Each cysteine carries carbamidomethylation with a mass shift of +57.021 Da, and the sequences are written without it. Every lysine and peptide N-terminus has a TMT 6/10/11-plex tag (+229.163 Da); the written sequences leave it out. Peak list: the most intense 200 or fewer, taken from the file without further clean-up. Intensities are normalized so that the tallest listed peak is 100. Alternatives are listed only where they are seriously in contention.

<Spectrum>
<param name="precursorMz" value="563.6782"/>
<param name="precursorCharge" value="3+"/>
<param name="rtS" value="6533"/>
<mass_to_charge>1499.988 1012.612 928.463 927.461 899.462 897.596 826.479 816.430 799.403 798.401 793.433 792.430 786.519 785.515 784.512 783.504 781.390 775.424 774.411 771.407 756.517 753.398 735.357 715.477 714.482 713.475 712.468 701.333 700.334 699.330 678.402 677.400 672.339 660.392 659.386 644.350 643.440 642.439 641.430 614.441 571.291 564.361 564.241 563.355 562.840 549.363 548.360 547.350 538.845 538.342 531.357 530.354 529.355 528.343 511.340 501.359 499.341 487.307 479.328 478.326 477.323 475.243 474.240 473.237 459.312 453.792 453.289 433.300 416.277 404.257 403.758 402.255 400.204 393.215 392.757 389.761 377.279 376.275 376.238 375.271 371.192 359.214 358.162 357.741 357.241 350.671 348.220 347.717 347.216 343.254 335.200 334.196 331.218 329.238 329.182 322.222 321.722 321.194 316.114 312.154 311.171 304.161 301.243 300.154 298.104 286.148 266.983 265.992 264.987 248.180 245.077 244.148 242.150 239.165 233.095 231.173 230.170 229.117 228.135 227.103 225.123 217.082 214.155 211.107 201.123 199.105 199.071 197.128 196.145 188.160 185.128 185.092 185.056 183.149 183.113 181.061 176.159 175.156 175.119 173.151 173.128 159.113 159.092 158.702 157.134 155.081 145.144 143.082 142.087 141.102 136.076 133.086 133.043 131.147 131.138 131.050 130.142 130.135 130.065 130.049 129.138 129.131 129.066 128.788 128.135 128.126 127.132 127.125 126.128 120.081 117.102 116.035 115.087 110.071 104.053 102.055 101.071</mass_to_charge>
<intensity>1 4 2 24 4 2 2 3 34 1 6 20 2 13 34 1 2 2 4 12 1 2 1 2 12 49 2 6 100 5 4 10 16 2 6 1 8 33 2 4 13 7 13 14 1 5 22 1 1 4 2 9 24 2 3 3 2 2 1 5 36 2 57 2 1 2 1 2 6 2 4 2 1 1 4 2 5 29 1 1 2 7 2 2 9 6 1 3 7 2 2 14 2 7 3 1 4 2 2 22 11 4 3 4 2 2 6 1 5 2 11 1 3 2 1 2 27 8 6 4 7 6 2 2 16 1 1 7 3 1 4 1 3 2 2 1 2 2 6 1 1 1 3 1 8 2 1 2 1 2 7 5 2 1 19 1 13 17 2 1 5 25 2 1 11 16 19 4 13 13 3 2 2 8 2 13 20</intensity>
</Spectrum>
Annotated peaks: 713.475 b5+; 477.323 y2+; 784.512 b6+; 642.439 b4+; 376.275 y1+; 230.170 tag ion; 129.131 reporter; 529.355 b3+; 548.360 y3+; 792.430 y5+; 127.132 reporter; 131.138 reporter; 130.135 reporter; 128.126 reporter; 102.055 immonium E; 126.128 reporter; 785.515 b6+ isotope; 130.142 reporter; 714.482 b5+ isotope; 128.135 reporter; 677.400 y4+; 530.354 b3+ isotope; 643.440 b4+ isotope; 329.238 b1+; 793.433 y5+ isotope; 659.386 y4-H2O+; 549.363 y3+ isotope; 377.279 y1+ isotope; 478.326 y2+ isotope; 129.138 reporter; 300.154 internal-AID; 774.411 y5-H2O+; 127.125 reporter; 678.402 y4+ isotope; 614.441 a4+; 511.340 b3-H2O+; 501.359 a3+; 301.243 a1+; 231.173 tag ion isotope; 786.519 b6+ 2nd isotope; 660.392 y4-H2O+ isotope; 358.162 internal-IDE; 897.596 b7+; 239.165 y2++; 298.104 internal-DEA-H2O; 531.357 b3+ 2nd isotope; 371.192 internal-AAID; 316.114 internal-DEA; 459.312 y2-H2O+; 479.328 y2+ 2nd isotope; 756.517 a6+; 131.147 reporter
Peptide call: VSLLAAIDEATK
Chance of being right: 99%
Mods: only the fixed ones; Monoisotopic mass: 1688.0126 Da; Precursor mass error: +0.1 ppm; Explained intensity: 45%; Source protein: Apolipoprotein A-I (APOA1, P02648); Organism: Canis lupus; Order not fixed by the main ion series: S2-L3

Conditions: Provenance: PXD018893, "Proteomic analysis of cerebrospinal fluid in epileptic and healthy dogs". The sample was sourced from Canis lupus familiaris. The sample: material: cerebrospinal fluid. Cleavage enzyme: trypsin. Measured on Q Exactive Plus.